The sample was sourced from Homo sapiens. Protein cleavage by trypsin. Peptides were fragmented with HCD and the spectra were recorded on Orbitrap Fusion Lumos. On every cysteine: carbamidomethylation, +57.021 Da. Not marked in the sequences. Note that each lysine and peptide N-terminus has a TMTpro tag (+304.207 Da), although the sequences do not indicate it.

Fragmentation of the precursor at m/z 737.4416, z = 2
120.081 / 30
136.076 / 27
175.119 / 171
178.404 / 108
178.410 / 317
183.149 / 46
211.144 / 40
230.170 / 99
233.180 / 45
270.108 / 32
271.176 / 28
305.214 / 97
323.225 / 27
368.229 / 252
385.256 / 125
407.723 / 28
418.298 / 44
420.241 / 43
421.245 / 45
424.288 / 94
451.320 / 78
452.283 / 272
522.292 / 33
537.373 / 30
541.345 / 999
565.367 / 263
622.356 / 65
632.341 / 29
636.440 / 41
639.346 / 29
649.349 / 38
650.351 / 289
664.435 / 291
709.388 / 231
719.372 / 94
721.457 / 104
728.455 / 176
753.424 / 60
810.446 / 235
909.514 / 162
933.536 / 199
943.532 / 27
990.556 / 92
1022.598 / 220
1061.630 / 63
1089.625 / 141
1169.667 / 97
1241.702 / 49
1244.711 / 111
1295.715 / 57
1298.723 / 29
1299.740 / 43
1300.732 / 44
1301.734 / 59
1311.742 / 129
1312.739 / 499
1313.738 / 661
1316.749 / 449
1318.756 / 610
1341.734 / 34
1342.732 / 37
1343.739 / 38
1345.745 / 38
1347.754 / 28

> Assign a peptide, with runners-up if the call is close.
FLVGPDGVPLR [99%]

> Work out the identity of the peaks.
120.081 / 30 [imm F]
136.076 / 27 [none]
175.119 / 171 [y1]
178.404 / 108 [none]
178.410 / 317 [none]
183.149 / 46 [internal PL-CO]
211.144 / 40 [internal PL]
230.170 / 99 [none]
233.180 / 45 [none]
270.108 / 32 [internal GPD]
271.176 / 28 [y5++]
305.214 / 97 [cleaved tag]
323.225 / 27 [none]
368.229 / 252 [y3-NH3]
385.256 / 125 [y3]
407.723 / 28 [none]
418.298 / 44 [none]
420.241 / 43 [none]
421.245 / 45 [none]
424.288 / 94 [a1]
451.320 / 78 [none]
452.283 / 272 [b1]
522.292 / 33 [none]
537.373 / 30 [a2]
541.345 / 999 [y5]
565.367 / 263 [b2]
622.356 / 65 [none]
632.341 / 29 [none]
636.440 / 41 [a3]
639.346 / 29 [y6-NH3]
649.349 / 38 [none]
650.351 / 289 [none]
664.435 / 291 [b3]
709.388 / 231 [none]
719.372 / 94 [none]
721.457 / 104 [b4]
728.455 / 176 [none]
753.424 / 60 [y7]
810.446 / 235 [y8]
909.514 / 162 [y9]
933.536 / 199 [b6]
943.532 / 27 [none]
990.556 / 92 [b7]
1022.598 / 220 [y10]
1061.630 / 63 [a8]
1089.625 / 141 [b8]
1169.667 / 97 [none]
1241.702 / 49 [none]
1244.711 / 111 [none]
1295.715 / 57 [none]
1298.723 / 29 [none]
1299.740 / 43 [none]
1300.732 / 44 [none]
1301.734 / 59 [none]
1311.742 / 129 [none]
1312.739 / 499 [none]
1313.738 / 661 [none]
1316.749 / 449 [none]
1318.756 / 610 [none]
1341.734 / 34 [none]
1342.732 / 37 [none]
1343.739 / 38 [none]
1345.745 / 38 [none]
1347.754 / 28 [none]

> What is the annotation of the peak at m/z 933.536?
m/z 933.536 is labelled b6, which refers to the first 6 residues (FLVGPD), charge 1+.